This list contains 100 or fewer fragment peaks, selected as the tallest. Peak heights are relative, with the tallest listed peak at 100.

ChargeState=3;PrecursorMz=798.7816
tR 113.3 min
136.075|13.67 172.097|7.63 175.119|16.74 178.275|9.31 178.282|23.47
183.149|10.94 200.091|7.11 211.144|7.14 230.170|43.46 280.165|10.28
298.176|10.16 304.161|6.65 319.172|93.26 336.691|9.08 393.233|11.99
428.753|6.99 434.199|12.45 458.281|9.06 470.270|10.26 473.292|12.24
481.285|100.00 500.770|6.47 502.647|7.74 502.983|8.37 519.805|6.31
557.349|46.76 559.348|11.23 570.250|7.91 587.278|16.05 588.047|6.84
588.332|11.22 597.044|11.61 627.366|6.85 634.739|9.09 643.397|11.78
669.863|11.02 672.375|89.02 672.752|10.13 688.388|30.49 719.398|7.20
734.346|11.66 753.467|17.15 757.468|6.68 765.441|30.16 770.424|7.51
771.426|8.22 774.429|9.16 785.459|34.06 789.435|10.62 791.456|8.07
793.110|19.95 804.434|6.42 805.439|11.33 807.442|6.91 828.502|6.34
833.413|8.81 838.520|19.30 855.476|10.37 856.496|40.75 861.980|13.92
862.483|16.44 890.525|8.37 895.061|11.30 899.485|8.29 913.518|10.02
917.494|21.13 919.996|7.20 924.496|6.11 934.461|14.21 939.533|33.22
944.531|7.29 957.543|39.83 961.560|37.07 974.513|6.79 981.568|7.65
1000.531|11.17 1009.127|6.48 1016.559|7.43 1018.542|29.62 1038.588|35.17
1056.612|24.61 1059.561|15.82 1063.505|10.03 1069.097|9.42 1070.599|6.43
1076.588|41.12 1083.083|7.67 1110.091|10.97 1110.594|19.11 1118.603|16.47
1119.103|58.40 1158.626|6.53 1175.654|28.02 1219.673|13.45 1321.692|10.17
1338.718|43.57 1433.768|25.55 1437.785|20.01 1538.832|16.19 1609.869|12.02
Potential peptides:
#1 [+229.1629]-VK[+100.0160]DLATVYVDAVK[+229.1629]DSGR (prob. 0.90)
Mods: a TMT 6/10/11-plex tag on the N-terminus, succinylation on K2 and a TMT 6/10/11-plex tag on K13; Theoretical neutral mass: 2393.3208 Da; Share of listed intensity explained: 63%; Backbone bonds with an ion: 14 of 16; Neutral mass: 2393.323 Da
Ions assigned:
136.075	imm Y
175.119	y(1)+
230.170	cleaved tag
319.172	y(3)+
336.691	b(3)++
393.233	b(4)++
428.753	b(5)++
434.199	y(4)+
470.270	b(6)-H2O++
473.292	int. K[+229.1629]D
481.285	y(7)++
519.805	b(7)-H2O++
557.349	b(2)+
588.332	y(9)++
643.397	int. DAVK[+229.1629]
669.863	y(10)++
672.375	b(3)+
719.398	y(11)++
757.468	a(4)+
774.429	y(5)-NH3+
785.459	b(4)+
791.456	y(5)+
793.110	precursor-NH3+++
805.439	y(13)++
828.502	a(5)+
856.496	b(5)+
861.980	y(14)++
862.483	y(14)++ 13C
890.525	y(6)+
939.533	b(6)-H2O+
944.531	y(7)-NH3+
957.543	b(6)+
961.560	y(7)+
1038.588	b(14)++
1056.612	b(7)+
1059.561	y(8)-NH3+
1076.588	y(8)+
1158.626	y(9)-NH3+
1175.654	y(9)+
1219.673	b(8)+
1321.692	y(10)-NH3+
1338.718	y(10)+
1433.768	b(10)+
1437.785	y(11)+
1538.832	y(12)+
1609.869	y(13)+

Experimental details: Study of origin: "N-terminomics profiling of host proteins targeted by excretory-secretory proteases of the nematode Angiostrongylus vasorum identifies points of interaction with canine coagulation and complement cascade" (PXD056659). Species listed for the study: Canis lupus familiaris and Angiostrongylus vasorum. Experimental condition: material: plasma (citrate); health: healthy; tmt channels: Angiostrongylus vasorum ESP-treated and PBS control, 5 dogs each; extract: post-polymer N-terminal peptides (TAILS). The protease here was trypsin. Fragmentation was carried out by HCD, with Orbitrap Fusion Lumos as the instrument.